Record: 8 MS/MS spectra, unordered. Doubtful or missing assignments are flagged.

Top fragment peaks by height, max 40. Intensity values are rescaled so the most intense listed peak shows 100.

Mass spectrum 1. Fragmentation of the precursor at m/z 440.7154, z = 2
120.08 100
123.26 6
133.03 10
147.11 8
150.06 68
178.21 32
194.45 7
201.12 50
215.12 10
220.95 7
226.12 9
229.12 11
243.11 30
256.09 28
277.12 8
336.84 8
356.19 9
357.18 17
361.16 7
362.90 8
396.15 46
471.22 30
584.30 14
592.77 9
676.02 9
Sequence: unknown

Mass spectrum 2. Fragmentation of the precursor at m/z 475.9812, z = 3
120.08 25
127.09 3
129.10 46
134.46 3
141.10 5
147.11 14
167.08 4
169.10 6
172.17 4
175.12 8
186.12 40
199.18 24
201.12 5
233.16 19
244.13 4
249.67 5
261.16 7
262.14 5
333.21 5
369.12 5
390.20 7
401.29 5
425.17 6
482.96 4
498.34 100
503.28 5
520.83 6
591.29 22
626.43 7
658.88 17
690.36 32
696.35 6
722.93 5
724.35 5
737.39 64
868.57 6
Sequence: no confident match

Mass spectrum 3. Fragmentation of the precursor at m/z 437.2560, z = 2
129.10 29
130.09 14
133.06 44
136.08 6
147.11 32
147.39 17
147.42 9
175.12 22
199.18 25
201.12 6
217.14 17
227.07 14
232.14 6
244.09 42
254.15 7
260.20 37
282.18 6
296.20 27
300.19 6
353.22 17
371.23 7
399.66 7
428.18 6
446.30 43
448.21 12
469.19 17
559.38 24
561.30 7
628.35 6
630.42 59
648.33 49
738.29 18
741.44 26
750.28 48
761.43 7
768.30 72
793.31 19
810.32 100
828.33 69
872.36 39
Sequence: DQAISVLK
Probability: 95%
Modifications: none; Elemental formula: C38H68N10O13; Protein: Organic cation transporter protein-like (LOC113493833, A0A7E5VHD4); Protein's organism: Trichoplusia ni; Order not shown by the fragments: D1-Q2, S5-V6
Annotated peaks: 129.10 (y1-H2O); 130.09 (y1-NH3); 147.11 (y1); 227.07 (b2-NH3); 244.09 (b2); 260.20 (y2); 300.19 (int ISV); 371.23 (y7-NH3^2); 446.30 (y4); 559.38 (y5); 630.42 (y6)

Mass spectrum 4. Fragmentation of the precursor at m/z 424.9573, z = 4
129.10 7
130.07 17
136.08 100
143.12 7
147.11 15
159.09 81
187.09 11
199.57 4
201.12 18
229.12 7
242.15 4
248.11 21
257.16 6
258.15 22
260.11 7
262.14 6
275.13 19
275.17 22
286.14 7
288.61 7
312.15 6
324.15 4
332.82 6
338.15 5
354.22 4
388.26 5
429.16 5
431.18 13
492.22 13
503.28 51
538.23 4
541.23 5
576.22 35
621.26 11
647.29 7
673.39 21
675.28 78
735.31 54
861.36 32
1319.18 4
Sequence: unidentified

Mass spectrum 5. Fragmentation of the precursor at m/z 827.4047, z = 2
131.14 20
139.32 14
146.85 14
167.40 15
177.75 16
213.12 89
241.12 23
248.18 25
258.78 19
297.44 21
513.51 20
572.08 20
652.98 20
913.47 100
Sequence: AHWAQFGRNYFTR
Probability: 45%
Annotated peaks: 913.47 (y7)

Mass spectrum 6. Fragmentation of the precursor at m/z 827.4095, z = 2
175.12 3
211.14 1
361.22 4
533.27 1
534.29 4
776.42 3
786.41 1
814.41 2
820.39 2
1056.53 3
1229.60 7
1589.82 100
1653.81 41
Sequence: none found

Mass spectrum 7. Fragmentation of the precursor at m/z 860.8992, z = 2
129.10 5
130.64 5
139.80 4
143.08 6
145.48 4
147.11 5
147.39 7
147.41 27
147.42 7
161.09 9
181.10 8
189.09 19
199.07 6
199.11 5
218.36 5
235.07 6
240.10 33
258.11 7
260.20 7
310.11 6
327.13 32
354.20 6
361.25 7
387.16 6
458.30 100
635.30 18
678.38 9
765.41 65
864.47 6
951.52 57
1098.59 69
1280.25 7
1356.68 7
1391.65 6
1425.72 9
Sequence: no reliable match

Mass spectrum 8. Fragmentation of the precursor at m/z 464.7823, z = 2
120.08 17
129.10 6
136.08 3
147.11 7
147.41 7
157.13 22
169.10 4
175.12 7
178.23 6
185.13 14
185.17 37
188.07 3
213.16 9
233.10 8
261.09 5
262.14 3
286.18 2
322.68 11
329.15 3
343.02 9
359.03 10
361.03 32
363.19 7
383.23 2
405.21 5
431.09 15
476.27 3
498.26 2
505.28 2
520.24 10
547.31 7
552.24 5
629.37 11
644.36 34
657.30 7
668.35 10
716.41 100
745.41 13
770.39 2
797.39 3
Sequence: VISGAVNIR
Probability: 30%
Annotated peaks: 175.12 (y1); 185.17 (a2); 213.16 (b2); 629.37 (y6); 716.41 (y7)

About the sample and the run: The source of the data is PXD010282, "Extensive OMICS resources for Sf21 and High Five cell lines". Species listed for the study: Spodoptera frugiperda and Trichoplusia ni. For digestion, trypsin was used. Where isotope peaks gave a fragment's charge, it was converted to its singly charged m/z.